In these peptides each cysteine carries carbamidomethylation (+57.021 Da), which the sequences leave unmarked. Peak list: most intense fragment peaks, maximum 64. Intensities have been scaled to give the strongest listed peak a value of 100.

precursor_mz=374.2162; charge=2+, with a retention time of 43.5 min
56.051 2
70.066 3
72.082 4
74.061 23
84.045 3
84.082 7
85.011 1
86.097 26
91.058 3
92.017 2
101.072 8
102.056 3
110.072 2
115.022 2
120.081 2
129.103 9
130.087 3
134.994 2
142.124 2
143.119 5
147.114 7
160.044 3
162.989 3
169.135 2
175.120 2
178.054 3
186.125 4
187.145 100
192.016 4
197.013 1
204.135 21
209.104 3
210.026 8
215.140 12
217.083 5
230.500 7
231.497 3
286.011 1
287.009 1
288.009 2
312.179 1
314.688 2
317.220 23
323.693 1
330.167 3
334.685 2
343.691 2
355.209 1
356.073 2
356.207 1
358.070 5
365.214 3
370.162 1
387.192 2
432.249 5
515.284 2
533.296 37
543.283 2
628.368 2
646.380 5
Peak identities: {"147.114": "y1 +K", "204.135": "y2 +G", "317.220": "y3 +L", "432.249": "y4 +D", "533.296": "y5 +T", "646.380": "y6 +L", "323.693": "y6^2+", "215.140": "b2 +TL", "129.103": "y1-H2O", "130.087": "y1-NH3", "186.125": "y2-H2O", "515.284": "y5-H2O", "628.368": "y6-H2O", "314.688": "y6-H2O^2+", "74.061": "a1", "187.145": "a2", "365.214": "precursor-H2O^2+", "217.083": "TD internal", "330.167": "LTD internal", "387.192": "TDLG internal", "84.082": "K-NH3 immonium", "86.097": "L/I immonium"}
First choice: TLTDLGK, probability 99%
Chemical formula: C32H58N8O12 | Theoretical neutral mass: 746.4174 Da | Bonds covered: 6 of 6 | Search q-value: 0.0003 | Neutral mass: 746.418 Da | Order taken from the database: none

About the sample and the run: Protease used: trypsin. The measurements were made on Q Exactive.